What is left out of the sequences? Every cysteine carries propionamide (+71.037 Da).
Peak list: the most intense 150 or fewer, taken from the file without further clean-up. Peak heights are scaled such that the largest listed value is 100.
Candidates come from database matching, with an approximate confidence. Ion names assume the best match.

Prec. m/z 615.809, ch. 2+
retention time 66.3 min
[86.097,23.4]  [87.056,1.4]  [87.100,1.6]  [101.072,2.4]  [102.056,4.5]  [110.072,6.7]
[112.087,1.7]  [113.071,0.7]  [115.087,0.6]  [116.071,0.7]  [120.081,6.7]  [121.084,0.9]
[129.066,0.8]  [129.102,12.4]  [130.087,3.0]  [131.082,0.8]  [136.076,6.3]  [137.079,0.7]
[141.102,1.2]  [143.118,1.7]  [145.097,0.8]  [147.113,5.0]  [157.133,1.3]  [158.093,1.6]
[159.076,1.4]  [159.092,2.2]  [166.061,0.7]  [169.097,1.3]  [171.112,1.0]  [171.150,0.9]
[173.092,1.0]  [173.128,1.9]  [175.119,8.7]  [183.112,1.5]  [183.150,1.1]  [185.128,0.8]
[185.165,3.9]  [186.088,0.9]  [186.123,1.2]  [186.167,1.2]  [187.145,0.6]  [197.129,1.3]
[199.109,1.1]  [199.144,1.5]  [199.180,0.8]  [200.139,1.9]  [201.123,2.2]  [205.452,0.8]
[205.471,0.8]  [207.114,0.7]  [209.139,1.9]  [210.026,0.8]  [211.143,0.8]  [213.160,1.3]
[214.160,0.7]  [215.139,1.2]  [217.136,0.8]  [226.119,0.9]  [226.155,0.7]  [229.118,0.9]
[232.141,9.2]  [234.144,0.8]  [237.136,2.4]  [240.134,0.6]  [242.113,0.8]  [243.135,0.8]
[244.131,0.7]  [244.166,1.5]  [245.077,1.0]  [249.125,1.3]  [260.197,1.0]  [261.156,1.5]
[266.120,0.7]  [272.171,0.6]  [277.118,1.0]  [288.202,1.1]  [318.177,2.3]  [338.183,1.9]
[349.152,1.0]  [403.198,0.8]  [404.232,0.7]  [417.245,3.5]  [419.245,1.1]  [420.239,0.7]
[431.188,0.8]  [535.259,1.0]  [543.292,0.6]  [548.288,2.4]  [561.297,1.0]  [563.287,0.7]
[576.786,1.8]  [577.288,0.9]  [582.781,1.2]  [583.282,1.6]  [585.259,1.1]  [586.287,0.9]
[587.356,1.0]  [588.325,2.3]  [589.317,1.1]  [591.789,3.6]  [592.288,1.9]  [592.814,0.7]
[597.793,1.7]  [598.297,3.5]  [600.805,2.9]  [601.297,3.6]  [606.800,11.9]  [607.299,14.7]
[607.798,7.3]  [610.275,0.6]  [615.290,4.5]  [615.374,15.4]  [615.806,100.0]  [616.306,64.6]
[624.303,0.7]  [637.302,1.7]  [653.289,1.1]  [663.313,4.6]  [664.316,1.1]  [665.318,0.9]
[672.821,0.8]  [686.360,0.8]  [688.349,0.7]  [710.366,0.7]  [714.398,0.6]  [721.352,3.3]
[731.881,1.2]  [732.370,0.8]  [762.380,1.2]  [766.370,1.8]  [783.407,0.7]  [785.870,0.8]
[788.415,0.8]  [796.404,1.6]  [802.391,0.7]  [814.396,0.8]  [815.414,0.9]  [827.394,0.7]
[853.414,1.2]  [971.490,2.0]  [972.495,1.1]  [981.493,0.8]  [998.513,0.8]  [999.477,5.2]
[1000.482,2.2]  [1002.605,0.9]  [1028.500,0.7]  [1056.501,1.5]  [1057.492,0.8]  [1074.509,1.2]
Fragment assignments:
- p++, 615.81
- p++ isotope, 616.31
- imm L/I, 86.10
- p-NH3++, 607.30
- p-H2O++, 606.80
- y2, 232.14
- y1, 175.12
- p-NH3++ isotope, 607.80
- imm Y, 136.08
- b9, 999.48
- a1, 101.07
- b9 isotope, 1000.48
- y7-NH3, 766.37
- imm R-NH3, 112.09
- imm L/I isotope, 87.10
- y5, 583.28
- a2, 158.09
- b10, 1056.50
- y6-NH3, 653.29
- b3, 349.15
- b2, 186.09
- y9-NH3, 1028.50
- imm Y isotope, 137.08
- b5-H2O, 543.29
Top candidate: QGYVLSSIEGR plus a sodium ion in place of a proton (+21.982 Da), site not determined, 90%
Protein: Mitotic checkpoint protein BUB3 (BUB3, O43684)
Protein positions: 192-202
Taxon: Homo sapiens

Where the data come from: Derived from Homo sapiens. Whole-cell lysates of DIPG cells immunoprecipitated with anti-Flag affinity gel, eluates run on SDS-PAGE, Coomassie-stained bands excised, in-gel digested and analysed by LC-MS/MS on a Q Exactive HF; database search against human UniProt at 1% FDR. Proteins were digested with trypsin. The instrument in this experiment was Q Exactive HF; ions were fragmented by HCD.